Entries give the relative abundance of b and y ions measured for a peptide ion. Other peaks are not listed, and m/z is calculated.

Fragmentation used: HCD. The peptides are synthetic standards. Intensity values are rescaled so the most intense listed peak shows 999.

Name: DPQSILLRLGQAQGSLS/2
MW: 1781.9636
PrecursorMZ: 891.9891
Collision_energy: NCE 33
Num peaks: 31
213.0870 247 b2
219.1339 308 y2
341.1456 382 b3
363.1874 74 y4
428.1776 715 b4
491.2460 197 y5
541.2617 271 b5
562.2831 111 y6
611.3511 86 b11(2+)
646.8697 99 b12(2+)
654.3457 530 b6
710.8990 37 b13(2+)
739.4097 99 b14(2+)
747.3632 25 y8
767.4298 197 b7
782.9257 62 b15(2+)
860.4472 49 y9
923.5309 567 b8
1016.5483 666 y10
1036.6150 284 b9
1093.6365 271 b10
1129.6324 666 y11
1221.6949 333 b11
1242.7164 999 y12
1292.7321 370 b12
1355.8005 321 y13
1420.7906 210 b13
1442.8325 444 y14
1477.8121 111 b14
1564.8442 74 b15
1570.8911 86 y15

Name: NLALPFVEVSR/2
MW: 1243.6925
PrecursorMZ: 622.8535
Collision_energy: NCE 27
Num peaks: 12
228.1343 350 b2
299.1714 509 b3
361.2194 10 y3
412.2554 90 b4
417.2294 100 y7(2+)
473.7715 40 y8(2+)
490.2620 20 y4
589.3304 20 y5
736.3988 20 y6
833.4516 999 y7
946.5356 200 y8
1017.5728 290 y9

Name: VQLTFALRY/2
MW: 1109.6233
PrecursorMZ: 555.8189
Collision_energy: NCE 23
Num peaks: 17
182.0812 40 y1
228.1343 829 b2
338.1823 60 y2
341.2183 210 b3
442.2660 100 b4
451.2664 60 y3
465.2820 150 b8(2+)
506.2847 110 y8(2+)
522.3035 120 y4
589.3344 30 b5
660.3715 20 b6
669.3719 220 y5
770.4196 460 y6
773.4556 20 b7
883.5036 999 y7
929.5567 20 b8
1011.5622 30 y8

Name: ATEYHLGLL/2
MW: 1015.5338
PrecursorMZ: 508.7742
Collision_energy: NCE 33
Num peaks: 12
132.1019 999 y1
173.0921 719 b2
245.1860 170 y2
302.1347 80 b3
415.2915 80 y4
552.3504 539 y5
602.2569 220 b5
715.4138 440 y6
772.3624 599 b7
844.4564 739 y7
885.4465 190 b8
945.5040 280 y8

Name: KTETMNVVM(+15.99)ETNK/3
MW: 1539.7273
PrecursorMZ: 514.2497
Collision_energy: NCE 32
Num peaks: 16
147.1128 170 y1
261.1557 120 y2
353.1654 30 b6(2+)
359.1925 80 b3
362.2034 180 y3
369.1786 80 y6(2+)
402.6996 30 b7(2+)
460.2402 180 b4
491.2460 180 y4
591.2807 280 b5
638.2814 999 y5
705.3236 609 b6
737.3498 619 y6
804.3920 470 b7
836.4182 90 y7
950.4612 40 y8

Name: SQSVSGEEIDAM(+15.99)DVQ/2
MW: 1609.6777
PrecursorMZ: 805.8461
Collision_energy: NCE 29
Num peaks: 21
147.0764 999 y1
216.0979 320 b2
246.1448 180 y2
303.1299 150 b3
361.1718 30 y3
402.1983 50 b4
489.2303 60 b5
508.2072 70 y4
546.2518 20 b6
579.2443 50 y5
675.2944 60 b7
694.2712 40 y6
804.3370 100 b8
807.3553 30 y7
917.4211 90 b9
936.3979 20 y8
1032.4480 60 b10
1103.4851 50 b11
1209.4940 30 y11
1365.5475 110 b13
1464.6158 50 b14

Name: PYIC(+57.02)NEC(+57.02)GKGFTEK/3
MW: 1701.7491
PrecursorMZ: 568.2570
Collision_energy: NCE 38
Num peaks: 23
147.1128 380 y1
261.1234 719 b2
276.1554 130 y2
374.2074 150 b3
377.2031 210 y3
463.7237 60 y8(2+)
524.2715 90 y4
534.2381 90 b4
581.2930 460 y5
585.2664 100 y10(2+)
590.2497 20 b10(2+)
648.2810 70 b5
665.2817 280 y11(2+)
709.3879 80 y6
721.8238 150 y12(2+)
766.4094 290 y7
777.3236 50 b6
803.3554 999 y13(2+)
926.4400 270 y8
994.3757 30 b8
1055.4827 130 y9
1169.5255 410 y10
1329.5562 170 y11

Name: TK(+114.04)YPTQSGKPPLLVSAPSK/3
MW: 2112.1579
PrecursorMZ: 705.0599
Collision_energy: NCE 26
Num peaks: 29
147.1128 30 y1
234.1448 20 y2
331.1976 150 y3
344.1928 300 b2
402.2347 30 y4
489.2667 50 y5
504.8080 539 y10(2+)
507.2562 350 b3
553.2855 40 b9(2+)
588.3351 40 y6
601.8118 50 b10(2+)
640.8823 30 y13(2+)
701.4192 40 y7
706.8802 10 b12(2+)
755.4354 30 y15(2+)
803.9618 719 y16(2+)
812.9565 10 b14(2+)
814.5033 10 y8
833.4152 50 b6
856.4725 20 b15(2+)
885.4935 999 y17(2+)
891.9911 30 b16(2+)
911.5560 100 y9
920.4472 50 b7
977.4687 60 b8
1008.6088 500 y10
1105.5636 100 b9
1193.7252 20 y12
1280.7573 20 y13

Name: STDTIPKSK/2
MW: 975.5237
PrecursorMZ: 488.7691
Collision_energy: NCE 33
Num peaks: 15
147.1128 120 y1
189.0870 280 b2
230.1499 10 y4(2+)
234.1448 130 y2
304.1139 50 b3
362.2398 50 y3
394.7292 20 y7(2+)
405.1616 100 b4
445.2531 40 y8(2+)
459.2926 999 y4
572.3766 100 y5
673.4243 170 y6
788.4512 360 y7
830.4254 10 b8
889.4989 40 y8

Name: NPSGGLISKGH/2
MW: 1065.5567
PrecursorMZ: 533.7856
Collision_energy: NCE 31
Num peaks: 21
156.0768 210 y1
212.1030 310 b2
213.0982 180 y2
299.1350 70 b3
327.7003 10 y6(2+)
341.1932 70 y3
356.1565 20 b4
356.2110 10 y7(2+)
384.7218 40 y8(2+)
413.1779 20 b5
428.2252 400 y4
456.2509 20 b10(2+)
476.7642 999 y10(2+)
526.2620 40 b6
541.3093 190 y5
639.3461 30 b7
654.3933 60 y6
711.4148 120 y7
768.4363 410 y8
855.4683 280 y9
911.4945 40 b10

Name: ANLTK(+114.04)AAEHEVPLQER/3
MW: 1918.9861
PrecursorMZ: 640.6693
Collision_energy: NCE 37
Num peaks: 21
175.1190 130 y1
186.0873 430 b2
299.1714 40 b3
304.1616 40 y2
321.6821 50 y5(2+)
400.2191 20 b4
432.2201 60 y3
504.2671 90 y8(2+)
545.3042 60 y4
604.3069 40 y10(2+)
639.8255 90 y11(2+)
642.3569 999 y5
741.4254 340 y6
760.8944 90 y12(2+)
811.4183 120 y13(2+)
867.9603 40 y14(2+)
870.4680 300 y7
1007.5269 230 y8
1136.5695 90 y9
1207.6066 130 y10
1278.6437 130 y11

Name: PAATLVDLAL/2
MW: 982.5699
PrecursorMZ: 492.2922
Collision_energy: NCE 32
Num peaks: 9
132.1019 410 y1
169.0972 50 b2
203.1390 290 y2
240.1343 120 b3
341.1819 110 b4
454.2660 350 b5
553.3344 160 b6
668.3614 999 b7
781.4454 80 b8

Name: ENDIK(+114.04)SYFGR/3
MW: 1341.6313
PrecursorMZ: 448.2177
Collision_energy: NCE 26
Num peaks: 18
175.1190 40 y1
190.1080 50 y3(2+)
232.1404 210 y2
244.0928 30 b2
271.6397 50 y4(2+)
315.1557 30 y5(2+)
357.6745 20 b5(2+)
359.1198 110 b3
379.2088 999 y3
436.2247 400 y6(2+)
472.2038 50 b4
492.7667 60 y7(2+)
542.2722 390 y4
550.2802 50 y8(2+)
607.3016 30 y9(2+)
629.3042 889 y5
714.3417 10 b5
871.4421 30 y6